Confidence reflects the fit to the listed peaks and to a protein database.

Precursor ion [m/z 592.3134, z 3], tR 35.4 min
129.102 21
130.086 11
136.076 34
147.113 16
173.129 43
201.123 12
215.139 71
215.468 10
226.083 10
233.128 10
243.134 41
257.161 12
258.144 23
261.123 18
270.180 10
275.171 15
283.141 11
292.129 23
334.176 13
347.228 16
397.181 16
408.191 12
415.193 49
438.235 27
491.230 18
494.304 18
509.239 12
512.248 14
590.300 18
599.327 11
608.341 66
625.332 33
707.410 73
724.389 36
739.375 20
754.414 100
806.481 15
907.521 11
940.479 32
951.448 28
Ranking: {"(+57.02)-NKDPLNETVVGLYQK": 0.75, "something unlisted": 0.25}
Precursor neutral mass: 1773.918 Da
Fragment annotation:
y1-H2O: 129.102
y1-NH3: 130.086
imm Y: 136.076
y1: 147.113
internal-TV-CO: 173.129
internal-TV: 201.123
y2-H2O: 257.161
y2-NH3: 258.144
internal-VGL: 270.180
y2: 275.171
b2-NH3: 283.141
internal-YQ: 292.129
internal-GLY: 334.176
b3-H2O: 397.181
b3: 415.193
y3: 438.235
b4: 512.248
y5: 608.341
b5: 625.332
y6: 707.410
b6: 739.375
y7: 806.481
y8: 907.521
b8-H2O: 951.448

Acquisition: The origin of the sample is Mus musculus. Experimental condition: strain: C57BL/6; material: knee joint cartilage; health: osteoarthritis (anterior cruciate ligament transection). The protein sample was treated with trypsin for digestion. MS/MS acquired on Q Exactive HF.